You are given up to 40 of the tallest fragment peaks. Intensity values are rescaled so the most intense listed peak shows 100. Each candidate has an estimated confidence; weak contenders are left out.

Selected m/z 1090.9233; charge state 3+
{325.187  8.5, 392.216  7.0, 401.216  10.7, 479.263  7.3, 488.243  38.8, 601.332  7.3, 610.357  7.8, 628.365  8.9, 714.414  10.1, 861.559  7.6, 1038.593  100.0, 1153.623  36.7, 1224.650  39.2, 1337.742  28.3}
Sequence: AAAVTTLLADEGTLTAFSSILADPQVLLSPER (90%)
Explained intensity: 93%; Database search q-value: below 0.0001; Measured neutral mass: 3269.748 Da; Order not shown by the fragments: A1-L7, L8-I20, P24-V26, P30-R32
Marked peaks:
ion	m/z
int. PQV	325.187
y3	401.216
y4	488.243
y5	601.332
b7-H2O	610.357
b7	628.365
y6	714.414
y9	1038.593
y10	1153.623
y11	1224.650
y12	1337.742

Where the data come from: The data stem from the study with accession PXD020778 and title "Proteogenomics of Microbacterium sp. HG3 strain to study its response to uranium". Material from Microbacterium sp. was analysed. Sample details: strain: HG3. Protease used: trypsin. Instrument: Q Exactive HF.